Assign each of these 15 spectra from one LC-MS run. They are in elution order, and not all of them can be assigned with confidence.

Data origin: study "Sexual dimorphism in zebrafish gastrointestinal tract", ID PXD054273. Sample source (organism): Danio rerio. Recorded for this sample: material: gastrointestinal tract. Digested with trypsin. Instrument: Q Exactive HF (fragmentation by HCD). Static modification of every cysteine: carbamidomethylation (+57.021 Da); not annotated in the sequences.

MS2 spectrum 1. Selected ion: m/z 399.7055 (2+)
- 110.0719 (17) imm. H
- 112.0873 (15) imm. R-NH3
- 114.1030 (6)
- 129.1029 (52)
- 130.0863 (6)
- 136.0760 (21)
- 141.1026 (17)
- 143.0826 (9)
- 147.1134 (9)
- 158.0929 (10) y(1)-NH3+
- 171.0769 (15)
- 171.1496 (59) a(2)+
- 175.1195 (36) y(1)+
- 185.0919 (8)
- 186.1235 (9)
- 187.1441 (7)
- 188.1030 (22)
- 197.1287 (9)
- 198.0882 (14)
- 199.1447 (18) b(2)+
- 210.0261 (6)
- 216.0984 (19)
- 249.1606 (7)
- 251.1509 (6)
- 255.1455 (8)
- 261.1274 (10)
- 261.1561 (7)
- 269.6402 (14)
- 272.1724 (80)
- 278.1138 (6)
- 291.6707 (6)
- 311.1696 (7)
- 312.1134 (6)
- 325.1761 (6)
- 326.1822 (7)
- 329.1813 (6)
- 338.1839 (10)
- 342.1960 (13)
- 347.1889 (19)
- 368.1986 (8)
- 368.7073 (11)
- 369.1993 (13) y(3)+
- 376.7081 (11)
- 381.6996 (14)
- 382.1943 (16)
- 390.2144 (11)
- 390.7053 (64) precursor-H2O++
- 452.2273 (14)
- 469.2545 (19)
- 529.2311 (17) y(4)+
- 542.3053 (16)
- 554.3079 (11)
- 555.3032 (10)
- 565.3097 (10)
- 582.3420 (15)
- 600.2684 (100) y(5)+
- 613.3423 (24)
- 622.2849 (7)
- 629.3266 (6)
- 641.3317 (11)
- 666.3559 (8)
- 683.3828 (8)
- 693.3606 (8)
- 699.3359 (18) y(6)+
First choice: VVACGHR
ID confidence: almost certain
Share of listed intensity explained: 35%
Protein's organism: Danio rerio
Precursor neutral mass: 797.396 Da
Order not fixed by the main ion series: G5-H6

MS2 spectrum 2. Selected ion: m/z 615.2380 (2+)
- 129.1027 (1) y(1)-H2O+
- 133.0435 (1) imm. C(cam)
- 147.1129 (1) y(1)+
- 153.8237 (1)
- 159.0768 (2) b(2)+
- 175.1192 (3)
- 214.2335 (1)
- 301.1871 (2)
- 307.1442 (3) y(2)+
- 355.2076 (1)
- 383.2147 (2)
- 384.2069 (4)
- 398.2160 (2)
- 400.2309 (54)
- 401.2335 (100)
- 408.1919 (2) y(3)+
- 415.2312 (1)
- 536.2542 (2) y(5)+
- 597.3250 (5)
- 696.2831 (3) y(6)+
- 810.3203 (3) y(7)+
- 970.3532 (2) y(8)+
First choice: TGTCNCGATCK
ID confidence: highly likely
Share of listed intensity explained: 10%
Protein's organism: Danio rerio
Precursor neutral mass: 1228.461 Da
Order not fixed by the main ion series: T1-G2, G7-A8

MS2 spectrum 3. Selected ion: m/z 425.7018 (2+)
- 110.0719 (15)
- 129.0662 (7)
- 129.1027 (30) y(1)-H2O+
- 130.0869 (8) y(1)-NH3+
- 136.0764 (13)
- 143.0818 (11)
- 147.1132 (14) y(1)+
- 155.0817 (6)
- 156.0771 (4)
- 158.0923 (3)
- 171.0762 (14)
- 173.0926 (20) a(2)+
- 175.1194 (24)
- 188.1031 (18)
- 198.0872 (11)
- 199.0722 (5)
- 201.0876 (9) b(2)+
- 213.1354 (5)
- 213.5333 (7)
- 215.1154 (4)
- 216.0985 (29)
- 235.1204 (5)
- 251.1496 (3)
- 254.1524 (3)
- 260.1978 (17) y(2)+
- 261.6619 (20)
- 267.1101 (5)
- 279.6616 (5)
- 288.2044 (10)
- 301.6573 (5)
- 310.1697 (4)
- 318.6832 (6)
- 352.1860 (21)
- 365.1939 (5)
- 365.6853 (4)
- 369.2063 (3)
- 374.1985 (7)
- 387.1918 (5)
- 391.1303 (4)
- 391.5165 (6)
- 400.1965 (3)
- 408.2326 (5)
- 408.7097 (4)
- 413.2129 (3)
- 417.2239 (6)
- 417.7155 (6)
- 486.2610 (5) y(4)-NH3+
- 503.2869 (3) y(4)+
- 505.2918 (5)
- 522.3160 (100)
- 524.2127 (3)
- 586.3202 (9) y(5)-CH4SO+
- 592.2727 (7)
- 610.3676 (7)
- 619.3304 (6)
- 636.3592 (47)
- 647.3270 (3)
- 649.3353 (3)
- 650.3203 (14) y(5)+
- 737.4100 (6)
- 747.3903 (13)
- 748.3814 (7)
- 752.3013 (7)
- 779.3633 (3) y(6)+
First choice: AEM(ox)QDLK
ID confidence: highly likely
Share of listed intensity explained: 20%
Protein's organism: Danio rerio
Precursor neutral mass: 849.389 Da
Order not fixed by the main ion series: Q4-D5

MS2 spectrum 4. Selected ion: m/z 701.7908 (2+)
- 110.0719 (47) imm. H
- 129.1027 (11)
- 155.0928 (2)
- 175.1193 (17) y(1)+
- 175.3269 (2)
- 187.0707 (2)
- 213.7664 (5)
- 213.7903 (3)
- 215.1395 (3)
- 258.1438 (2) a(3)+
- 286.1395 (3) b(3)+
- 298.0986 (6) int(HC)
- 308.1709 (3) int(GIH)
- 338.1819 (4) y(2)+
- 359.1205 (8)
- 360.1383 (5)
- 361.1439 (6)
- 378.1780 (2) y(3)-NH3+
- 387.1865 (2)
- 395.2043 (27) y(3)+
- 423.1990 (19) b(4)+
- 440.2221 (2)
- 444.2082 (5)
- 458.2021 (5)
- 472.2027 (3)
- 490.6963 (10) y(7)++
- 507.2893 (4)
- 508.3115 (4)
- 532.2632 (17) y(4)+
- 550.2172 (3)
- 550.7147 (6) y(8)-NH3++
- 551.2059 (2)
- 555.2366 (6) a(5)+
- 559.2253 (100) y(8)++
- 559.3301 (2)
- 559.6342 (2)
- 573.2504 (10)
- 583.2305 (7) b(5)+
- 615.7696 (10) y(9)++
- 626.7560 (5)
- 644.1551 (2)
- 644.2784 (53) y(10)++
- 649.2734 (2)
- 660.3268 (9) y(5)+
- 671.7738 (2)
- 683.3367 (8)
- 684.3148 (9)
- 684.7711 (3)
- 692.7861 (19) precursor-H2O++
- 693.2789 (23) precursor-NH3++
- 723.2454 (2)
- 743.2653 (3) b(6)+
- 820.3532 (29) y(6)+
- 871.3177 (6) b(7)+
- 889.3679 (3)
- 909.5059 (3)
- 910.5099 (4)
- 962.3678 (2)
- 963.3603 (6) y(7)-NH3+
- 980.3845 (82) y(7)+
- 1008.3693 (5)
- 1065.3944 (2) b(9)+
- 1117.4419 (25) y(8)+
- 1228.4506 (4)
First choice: DGIHCCQHGYR
ID confidence: almost certain
Share of listed intensity explained: 79%
Precursor neutral mass: 1401.567 Da
Order not fixed by the main ion series: none

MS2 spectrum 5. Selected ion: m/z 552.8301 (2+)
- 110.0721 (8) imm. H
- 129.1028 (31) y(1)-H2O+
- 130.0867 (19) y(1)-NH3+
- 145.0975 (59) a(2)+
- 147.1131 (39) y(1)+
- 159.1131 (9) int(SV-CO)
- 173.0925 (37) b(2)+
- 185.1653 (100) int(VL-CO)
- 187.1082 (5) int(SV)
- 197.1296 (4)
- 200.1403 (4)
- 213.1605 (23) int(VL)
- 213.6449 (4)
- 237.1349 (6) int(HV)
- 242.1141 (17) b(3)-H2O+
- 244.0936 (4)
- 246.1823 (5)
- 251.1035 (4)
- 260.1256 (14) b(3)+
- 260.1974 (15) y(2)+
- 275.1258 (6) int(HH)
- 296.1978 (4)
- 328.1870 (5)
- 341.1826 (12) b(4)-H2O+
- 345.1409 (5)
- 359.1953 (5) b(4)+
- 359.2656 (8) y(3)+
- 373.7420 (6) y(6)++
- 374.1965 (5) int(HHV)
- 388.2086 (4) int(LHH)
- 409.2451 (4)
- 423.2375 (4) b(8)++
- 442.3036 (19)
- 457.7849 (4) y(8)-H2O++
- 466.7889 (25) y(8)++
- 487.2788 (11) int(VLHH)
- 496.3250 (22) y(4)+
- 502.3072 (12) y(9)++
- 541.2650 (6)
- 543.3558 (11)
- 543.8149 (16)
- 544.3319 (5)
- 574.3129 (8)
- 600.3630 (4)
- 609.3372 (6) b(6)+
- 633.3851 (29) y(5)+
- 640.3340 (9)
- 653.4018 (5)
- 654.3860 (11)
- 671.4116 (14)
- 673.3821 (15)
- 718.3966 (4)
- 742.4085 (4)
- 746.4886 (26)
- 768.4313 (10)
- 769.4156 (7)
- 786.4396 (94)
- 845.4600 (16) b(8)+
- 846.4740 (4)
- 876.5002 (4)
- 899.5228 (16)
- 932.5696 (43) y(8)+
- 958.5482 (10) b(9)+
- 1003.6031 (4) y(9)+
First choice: TASVLHHVIK
ID confidence: almost certain
Share of listed intensity explained: 65%
Protein's organism: Danio rerio
Precursor neutral mass: 1103.646 Da
Order not fixed by the main ion series: none

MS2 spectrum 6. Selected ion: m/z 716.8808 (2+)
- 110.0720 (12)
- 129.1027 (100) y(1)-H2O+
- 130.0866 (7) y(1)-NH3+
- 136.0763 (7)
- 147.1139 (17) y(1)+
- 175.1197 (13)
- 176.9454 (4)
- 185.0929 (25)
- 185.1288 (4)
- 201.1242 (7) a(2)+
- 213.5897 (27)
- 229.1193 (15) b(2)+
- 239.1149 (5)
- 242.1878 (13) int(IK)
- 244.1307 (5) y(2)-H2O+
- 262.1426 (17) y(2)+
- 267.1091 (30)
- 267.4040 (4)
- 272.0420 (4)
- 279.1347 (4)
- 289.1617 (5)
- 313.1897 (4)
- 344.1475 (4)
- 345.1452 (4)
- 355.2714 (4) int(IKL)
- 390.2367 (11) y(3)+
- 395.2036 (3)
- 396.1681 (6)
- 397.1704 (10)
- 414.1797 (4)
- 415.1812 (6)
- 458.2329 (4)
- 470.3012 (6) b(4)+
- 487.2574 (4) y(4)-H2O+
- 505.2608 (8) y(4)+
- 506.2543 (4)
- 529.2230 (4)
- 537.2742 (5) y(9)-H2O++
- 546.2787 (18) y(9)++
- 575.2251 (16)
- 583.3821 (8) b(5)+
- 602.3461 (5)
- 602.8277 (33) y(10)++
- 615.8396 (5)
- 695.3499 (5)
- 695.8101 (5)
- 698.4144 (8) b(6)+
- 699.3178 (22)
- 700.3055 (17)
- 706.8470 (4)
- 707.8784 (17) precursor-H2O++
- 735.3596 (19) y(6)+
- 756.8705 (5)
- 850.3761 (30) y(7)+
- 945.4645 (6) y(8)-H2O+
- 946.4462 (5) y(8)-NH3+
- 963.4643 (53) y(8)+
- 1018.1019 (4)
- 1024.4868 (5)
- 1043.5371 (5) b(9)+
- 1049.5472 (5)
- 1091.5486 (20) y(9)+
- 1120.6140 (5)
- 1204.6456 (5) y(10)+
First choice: LDIKLDTEDKDK
ID confidence: almost certain
Share of listed intensity explained: 60%
Protein's organism: Danio rerio
Precursor neutral mass: 1431.747 Da
Order not fixed by the main ion series: L1-D2, T7-E8

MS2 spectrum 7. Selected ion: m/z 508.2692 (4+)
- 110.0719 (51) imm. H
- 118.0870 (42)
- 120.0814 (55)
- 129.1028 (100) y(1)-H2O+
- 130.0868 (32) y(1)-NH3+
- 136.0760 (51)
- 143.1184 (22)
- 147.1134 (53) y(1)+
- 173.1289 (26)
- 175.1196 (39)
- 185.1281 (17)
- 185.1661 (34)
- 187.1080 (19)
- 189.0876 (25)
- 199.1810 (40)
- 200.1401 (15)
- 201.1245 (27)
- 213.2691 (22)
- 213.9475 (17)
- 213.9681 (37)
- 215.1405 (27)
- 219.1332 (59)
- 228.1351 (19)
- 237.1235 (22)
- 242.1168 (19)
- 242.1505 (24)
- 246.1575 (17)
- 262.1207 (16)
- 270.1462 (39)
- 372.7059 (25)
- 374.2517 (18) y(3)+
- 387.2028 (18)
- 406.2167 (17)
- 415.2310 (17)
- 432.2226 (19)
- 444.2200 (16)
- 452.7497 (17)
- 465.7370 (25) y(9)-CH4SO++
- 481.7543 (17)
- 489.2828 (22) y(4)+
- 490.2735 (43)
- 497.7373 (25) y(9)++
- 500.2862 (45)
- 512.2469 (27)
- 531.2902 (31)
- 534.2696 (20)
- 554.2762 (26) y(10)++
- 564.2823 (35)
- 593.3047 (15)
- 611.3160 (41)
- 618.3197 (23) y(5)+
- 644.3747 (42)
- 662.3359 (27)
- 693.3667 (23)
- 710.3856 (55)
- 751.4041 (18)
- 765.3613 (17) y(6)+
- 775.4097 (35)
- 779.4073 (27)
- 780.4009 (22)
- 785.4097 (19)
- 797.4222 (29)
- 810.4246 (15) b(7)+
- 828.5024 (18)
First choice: KLMHQTALLGTAM(ox)EDARK
ID confidence: highly likely
Share of listed intensity explained: 22%
Protein's organism: Danio rerio
Precursor neutral mass: 2029.048 Da
Order not fixed by the main ion series: K1-A7, G10-A12, A16-R17

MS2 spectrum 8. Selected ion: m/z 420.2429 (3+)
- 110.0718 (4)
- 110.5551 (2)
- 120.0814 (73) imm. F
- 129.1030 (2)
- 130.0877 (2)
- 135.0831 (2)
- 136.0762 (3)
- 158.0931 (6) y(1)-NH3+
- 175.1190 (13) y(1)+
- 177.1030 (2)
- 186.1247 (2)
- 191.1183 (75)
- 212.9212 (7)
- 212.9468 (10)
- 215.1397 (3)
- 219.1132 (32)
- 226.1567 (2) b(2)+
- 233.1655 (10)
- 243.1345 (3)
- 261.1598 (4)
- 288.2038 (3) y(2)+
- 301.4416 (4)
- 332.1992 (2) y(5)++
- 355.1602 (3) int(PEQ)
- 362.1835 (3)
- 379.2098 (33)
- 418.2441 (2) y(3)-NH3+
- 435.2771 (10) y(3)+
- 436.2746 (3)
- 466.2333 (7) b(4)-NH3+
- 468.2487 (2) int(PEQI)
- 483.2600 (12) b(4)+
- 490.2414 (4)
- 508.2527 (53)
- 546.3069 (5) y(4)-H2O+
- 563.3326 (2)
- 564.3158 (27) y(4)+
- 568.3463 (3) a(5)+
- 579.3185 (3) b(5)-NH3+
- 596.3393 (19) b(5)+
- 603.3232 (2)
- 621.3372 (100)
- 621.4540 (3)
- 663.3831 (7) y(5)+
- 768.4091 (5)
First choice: KPEQIVEFLR
ID confidence: almost certain
Share of listed intensity explained: 35%
Protein's organism: Danio rerio
Precursor neutral mass: 1257.707 Da
Order not fixed by the main ion series: K1-P2, E3-Q4
Probable second peptide in the scan: AFLEGFR (2+, m/z 420.22): b(2)+ 219.1132, y(3)+ 379.2098, y(4)+ 508.2527, y(5)+ 621.3372, y(6)+ 768.4091

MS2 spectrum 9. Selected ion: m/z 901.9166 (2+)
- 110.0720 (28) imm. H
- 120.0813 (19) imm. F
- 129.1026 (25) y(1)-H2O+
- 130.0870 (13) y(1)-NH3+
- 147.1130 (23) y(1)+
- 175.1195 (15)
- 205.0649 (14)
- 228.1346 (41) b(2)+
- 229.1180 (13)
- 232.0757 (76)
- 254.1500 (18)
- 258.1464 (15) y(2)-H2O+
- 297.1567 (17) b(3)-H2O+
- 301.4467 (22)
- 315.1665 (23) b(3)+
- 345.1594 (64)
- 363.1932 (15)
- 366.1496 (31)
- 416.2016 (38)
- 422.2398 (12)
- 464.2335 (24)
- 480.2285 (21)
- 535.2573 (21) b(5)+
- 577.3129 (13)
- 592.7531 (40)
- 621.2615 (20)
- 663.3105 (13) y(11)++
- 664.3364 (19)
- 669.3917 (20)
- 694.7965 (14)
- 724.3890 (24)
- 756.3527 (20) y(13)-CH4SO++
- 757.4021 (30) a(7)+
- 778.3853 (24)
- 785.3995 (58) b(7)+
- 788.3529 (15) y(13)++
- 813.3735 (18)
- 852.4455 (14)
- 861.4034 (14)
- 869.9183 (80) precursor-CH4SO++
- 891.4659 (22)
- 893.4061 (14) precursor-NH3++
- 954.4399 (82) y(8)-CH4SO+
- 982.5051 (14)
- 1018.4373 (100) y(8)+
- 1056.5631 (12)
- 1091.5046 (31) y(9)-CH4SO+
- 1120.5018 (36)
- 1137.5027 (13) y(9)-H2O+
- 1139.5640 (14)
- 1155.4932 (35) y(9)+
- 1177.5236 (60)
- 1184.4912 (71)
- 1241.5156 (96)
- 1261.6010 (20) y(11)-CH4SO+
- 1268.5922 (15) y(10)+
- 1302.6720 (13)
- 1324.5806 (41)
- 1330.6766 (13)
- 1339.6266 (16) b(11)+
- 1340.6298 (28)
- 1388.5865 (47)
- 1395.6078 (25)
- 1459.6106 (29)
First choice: LNSYGIHPFYM(ox)GMEK
ID confidence: more likely than not
Could also be: LNSYGIHPFYMGM(ox)EK (less likely)
Protein's organism: Danio rerio
Precursor neutral mass: 1801.819 Da
Probable second peptide in the scan: ACIAFGPGEDM(ox)FESTR (2+, m/z 902.39): y(1)+ 175.1195, b(2)+ 232.0757, b(3)+ 345.1594, y(10)+ 1184.4912, y(11)+ 1241.5156, y(12)+ 1388.5865, y(13)+ 1459.6106

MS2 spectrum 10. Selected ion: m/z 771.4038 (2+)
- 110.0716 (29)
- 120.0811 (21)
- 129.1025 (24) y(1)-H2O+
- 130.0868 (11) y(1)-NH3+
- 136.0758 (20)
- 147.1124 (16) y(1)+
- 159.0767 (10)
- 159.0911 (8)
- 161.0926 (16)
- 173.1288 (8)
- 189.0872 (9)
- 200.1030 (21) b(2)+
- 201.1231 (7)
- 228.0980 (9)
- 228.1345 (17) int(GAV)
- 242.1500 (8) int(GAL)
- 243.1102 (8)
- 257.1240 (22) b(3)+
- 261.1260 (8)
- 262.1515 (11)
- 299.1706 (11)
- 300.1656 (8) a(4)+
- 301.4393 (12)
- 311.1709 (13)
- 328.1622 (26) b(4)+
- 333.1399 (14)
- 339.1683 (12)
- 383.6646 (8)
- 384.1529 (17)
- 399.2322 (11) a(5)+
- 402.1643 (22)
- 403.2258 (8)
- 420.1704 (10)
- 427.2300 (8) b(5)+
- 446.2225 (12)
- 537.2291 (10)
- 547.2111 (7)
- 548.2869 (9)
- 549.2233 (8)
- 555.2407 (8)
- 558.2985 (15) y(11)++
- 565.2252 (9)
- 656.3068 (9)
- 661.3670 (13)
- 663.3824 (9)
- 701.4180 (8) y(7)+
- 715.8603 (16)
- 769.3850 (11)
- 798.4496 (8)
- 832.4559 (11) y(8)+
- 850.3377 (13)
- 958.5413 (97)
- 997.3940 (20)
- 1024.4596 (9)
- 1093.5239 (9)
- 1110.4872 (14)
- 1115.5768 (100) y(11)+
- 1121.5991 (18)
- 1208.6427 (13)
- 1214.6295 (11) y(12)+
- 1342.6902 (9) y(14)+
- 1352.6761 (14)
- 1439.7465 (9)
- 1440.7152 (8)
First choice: AQGAVPADMGALLAEK
ID confidence: highly likely
Share of listed intensity explained: 34%
Protein's organism: Danio rerio
Precursor neutral mass: 1540.793 Da
Order not fixed by the main ion series: A1-Q2, P6-D8, G10-E15

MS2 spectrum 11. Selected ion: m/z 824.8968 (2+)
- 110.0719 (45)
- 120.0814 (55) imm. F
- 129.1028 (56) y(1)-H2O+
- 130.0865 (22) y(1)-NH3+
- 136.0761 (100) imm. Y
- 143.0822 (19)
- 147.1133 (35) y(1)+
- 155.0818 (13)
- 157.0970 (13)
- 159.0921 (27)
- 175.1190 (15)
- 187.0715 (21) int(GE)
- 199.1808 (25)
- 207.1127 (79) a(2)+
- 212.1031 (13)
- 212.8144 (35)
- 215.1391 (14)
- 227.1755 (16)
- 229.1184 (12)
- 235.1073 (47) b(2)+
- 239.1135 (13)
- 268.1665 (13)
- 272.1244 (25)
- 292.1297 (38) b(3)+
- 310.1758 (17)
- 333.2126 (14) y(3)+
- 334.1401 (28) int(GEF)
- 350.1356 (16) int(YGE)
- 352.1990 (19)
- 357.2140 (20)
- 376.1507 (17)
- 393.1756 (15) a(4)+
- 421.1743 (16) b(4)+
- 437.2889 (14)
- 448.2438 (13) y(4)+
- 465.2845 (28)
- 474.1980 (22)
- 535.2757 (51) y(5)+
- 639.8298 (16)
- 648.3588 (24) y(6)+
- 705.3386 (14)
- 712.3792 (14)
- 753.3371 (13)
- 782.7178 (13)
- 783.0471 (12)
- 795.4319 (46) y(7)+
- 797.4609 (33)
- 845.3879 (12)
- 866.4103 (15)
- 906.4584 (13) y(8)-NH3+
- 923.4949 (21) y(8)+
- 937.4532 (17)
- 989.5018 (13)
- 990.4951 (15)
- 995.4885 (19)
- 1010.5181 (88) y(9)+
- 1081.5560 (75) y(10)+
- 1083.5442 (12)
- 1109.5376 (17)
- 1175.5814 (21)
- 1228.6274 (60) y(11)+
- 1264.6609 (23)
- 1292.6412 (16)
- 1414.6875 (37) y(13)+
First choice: AYGEFASQFISDSVK
ID confidence: almost certain
Share of listed intensity explained: 57%
Protein's organism: Danio rerio
Precursor neutral mass: 1647.779 Da
Order not fixed by the main ion series: A1-Y2, S13-V14

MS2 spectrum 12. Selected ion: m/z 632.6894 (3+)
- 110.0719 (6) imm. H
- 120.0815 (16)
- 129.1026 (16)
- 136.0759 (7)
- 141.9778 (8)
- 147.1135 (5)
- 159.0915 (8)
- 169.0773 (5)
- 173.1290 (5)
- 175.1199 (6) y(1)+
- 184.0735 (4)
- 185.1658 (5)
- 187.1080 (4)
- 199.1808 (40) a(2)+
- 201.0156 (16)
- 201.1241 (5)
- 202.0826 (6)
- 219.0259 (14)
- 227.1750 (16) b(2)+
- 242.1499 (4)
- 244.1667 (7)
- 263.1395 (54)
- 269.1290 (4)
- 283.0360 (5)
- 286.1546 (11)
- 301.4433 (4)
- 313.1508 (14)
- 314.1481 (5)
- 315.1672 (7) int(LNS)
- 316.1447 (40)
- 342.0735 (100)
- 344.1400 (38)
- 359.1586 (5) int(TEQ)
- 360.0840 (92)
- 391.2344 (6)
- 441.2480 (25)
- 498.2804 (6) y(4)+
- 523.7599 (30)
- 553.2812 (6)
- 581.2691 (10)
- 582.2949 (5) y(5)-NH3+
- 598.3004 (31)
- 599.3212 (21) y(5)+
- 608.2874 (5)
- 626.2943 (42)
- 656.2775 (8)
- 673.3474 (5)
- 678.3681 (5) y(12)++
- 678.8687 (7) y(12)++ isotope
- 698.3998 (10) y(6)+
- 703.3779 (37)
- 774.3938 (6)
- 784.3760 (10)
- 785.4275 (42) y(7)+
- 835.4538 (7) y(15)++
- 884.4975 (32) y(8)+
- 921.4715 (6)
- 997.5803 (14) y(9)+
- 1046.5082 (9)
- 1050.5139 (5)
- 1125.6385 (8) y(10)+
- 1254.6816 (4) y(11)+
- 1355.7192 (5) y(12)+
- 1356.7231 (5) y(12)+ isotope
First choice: LLNSLTEQIVSVTSHVR
ID confidence: almost certain
Share of listed intensity explained: 25%
Protein's organism: Danio rerio
Precursor neutral mass: 1895.046 Da
Order not fixed by the main ion series: N3-L5, S14-V16
Probable second peptide in the scan: ANQLPLVIEFTEQTAPK (3+, m/z 633.68): y(1)+ 147.1135, y(2)+ 244.1667, b(3)+ 314.1481, y(6)+ 673.3474, y(8)+ 921.4715, y(9)+ 1050.5139

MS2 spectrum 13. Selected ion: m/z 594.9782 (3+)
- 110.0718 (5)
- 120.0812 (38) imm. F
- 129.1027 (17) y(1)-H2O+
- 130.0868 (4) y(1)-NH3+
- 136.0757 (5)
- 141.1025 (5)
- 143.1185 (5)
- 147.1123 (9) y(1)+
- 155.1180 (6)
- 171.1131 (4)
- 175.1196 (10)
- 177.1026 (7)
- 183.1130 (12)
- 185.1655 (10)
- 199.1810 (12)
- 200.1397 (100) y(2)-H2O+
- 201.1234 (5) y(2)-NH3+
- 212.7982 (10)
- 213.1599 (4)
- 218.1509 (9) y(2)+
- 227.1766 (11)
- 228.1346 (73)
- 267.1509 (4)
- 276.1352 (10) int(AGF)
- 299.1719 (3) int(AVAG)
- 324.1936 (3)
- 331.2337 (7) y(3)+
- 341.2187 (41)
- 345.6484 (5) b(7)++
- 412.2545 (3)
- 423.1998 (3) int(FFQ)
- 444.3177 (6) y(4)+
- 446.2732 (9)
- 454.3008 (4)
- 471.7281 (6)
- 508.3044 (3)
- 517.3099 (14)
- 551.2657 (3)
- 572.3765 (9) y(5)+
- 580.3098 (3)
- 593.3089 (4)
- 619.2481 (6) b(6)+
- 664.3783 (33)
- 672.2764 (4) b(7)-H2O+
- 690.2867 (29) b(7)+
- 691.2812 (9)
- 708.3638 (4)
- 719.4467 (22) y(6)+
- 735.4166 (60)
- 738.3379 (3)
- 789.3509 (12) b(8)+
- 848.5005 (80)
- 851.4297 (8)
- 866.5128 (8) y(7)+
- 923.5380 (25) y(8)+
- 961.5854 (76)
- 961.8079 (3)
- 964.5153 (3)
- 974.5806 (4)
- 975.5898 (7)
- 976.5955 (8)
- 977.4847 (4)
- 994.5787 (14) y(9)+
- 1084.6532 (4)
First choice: DKCGSAAVAGFFQILAK
ID confidence: almost certain
Share of listed intensity explained: 37%
Precursor neutral mass: 1781.913 Da
Order not fixed by the main ion series: D1-A6
Probable second peptide in the scan: NIILAFAGTLR (2+, m/z 594.86): y(1)+ 175.1196, b(2)+ 228.1346, b(3)+ 341.2187, y(4)+ 446.2732, b(4)+ 454.3008, y(5)+ 517.3099, y(6)+ 664.3783, y(7)+ 735.4166, y(8)+ 848.5005, y(9)+ 961.5854

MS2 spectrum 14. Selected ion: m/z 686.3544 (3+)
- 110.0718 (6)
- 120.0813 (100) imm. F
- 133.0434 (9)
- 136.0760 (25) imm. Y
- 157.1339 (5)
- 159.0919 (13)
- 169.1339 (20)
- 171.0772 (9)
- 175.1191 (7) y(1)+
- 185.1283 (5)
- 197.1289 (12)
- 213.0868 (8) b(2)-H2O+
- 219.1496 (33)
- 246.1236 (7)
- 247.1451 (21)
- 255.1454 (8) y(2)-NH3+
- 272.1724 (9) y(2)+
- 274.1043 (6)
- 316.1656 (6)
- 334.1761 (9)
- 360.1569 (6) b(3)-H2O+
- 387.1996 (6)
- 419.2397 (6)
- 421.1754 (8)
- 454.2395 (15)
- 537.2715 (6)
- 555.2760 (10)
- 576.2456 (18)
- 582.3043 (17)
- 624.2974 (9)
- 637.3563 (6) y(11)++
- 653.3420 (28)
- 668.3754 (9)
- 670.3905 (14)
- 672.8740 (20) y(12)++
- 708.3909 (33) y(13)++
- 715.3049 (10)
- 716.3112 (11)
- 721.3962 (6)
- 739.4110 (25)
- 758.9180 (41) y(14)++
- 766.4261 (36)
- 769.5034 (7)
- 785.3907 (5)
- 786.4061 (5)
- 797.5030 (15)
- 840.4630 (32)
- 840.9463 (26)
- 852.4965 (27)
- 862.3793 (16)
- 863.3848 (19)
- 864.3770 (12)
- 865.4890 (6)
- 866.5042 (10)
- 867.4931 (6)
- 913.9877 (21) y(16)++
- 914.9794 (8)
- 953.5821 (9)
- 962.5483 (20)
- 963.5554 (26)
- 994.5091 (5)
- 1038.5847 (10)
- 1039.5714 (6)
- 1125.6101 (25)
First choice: ETFYTAAQFVLATGERPR
ID confidence: almost certain
Share of listed intensity explained: 29%
Protein's organism: Danio rerio
Precursor neutral mass: 2056.041 Da
Order not fixed by the main ion series: E1-T2, F3-Y4, Q8-R16

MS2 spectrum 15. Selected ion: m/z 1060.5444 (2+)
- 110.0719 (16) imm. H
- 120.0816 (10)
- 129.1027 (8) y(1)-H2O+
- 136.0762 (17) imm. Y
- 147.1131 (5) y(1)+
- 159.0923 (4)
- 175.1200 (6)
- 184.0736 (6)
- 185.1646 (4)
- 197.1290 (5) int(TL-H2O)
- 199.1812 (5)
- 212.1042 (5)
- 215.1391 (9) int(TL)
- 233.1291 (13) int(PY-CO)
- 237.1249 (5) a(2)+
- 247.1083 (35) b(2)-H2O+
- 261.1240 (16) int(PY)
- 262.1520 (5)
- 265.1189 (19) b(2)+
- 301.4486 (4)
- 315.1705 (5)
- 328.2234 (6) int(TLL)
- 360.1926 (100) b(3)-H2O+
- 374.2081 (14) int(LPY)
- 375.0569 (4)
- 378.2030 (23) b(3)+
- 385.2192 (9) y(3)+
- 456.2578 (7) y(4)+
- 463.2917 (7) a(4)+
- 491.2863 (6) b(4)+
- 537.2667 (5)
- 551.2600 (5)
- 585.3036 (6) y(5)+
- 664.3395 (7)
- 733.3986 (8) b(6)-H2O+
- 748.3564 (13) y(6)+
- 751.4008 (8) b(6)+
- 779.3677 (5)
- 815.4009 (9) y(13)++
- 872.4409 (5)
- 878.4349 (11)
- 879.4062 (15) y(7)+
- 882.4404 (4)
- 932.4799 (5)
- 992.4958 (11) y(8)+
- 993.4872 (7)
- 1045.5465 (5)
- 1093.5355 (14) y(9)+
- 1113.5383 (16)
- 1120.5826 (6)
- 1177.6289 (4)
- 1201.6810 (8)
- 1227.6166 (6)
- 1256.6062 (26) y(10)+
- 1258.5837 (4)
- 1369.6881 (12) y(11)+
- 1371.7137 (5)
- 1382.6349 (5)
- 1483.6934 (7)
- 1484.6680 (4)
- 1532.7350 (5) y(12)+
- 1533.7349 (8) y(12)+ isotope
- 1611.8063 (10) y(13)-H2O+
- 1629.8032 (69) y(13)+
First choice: YTLLPYLYTLMYEAHTK
ID confidence: almost certain
Share of listed intensity explained: 74%
Protein's organism: Danio rerio
Precursor neutral mass: 2119.074 Da
Order not fixed by the main ion series: Y1-T2, H15-T16